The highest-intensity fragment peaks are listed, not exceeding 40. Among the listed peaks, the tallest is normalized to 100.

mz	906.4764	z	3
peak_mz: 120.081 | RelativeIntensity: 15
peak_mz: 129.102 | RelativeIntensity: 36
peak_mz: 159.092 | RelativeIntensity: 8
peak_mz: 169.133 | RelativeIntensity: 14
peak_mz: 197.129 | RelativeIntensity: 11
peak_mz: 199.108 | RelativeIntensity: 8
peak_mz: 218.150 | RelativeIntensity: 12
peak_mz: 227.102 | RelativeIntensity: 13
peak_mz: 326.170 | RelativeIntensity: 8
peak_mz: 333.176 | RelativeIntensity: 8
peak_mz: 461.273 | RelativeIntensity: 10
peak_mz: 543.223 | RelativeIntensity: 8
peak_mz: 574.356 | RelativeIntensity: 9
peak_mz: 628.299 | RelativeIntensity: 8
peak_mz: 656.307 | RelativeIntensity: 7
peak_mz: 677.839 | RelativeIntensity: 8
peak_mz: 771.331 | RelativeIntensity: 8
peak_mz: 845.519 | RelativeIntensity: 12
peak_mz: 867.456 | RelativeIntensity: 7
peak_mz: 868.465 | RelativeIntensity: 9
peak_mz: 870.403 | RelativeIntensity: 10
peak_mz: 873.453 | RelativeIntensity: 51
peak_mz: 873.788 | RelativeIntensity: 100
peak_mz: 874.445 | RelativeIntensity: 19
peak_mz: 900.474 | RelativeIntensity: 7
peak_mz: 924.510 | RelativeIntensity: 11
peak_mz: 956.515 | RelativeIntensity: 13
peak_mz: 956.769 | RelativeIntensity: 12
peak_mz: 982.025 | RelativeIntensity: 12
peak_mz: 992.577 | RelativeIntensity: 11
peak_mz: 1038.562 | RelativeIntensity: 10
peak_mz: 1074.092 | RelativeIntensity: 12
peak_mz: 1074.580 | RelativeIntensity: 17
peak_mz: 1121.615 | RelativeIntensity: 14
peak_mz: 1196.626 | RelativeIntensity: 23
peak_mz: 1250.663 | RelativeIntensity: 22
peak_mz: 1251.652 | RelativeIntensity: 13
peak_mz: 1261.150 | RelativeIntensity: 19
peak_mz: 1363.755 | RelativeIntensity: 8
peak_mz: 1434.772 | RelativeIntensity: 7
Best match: VPEGGMAIDIGDKAIEEFSAIIKDAK
Confidence: near certain, 99%
Modified residues: none; Formula: C120H197N29O40S; Calculated mass: 2716.3993 Da; Mass error: +3.0 ppm; Cleavages seen: 17 of 25; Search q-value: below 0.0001; Organism: Akkermansia muciniphila; Order not fixed by the main ion series: G4-M6, I10-K13, S19-I21, A25-K26
Assignments: [(218.150, "y(2)"), (333.176, "y(3)"), (461.273, "y(4)"), (574.356, "y(5)"), (845.519, "y(8)"), (992.577, "y(9)"), (1121.615, "y(10)"), (1250.663, "y(11)"), (1363.755, "y(12)"), (1434.772, "y(13)"), (924.510, "y(17)(2+)"), (982.025, "y(18)(2+)"), (1038.562, "y(19)(2+)"), (1074.092, "y(20)(2+)"), (1196.626, "y(23)(2+)"), (1261.150, "y(24)(2+)"), (873.453, "y(25)(3+)"), (197.129, "b(2)"), (326.170, "b(3)"), (870.403, "b(9)"), (677.839, "b(14)(2+)"), (129.102, "y(1)-H2O"), (169.133, "a(2)"), (900.474, "p-H2O(3+)"), (199.108, "int PE-CO"), (227.102, "int PE"), (543.223, "int PEGGMA"), (120.081, "F immonium"), (873.788, "y(25)(3+) isotope")]

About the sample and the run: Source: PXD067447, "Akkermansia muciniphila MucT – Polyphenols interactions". Species of origin: Akkermansia muciniphila ATCC BAA-835. Proteolysis was carried out with trypsin. Which instrument and fragmentation? Orbitrap Exploris 480 and HCD.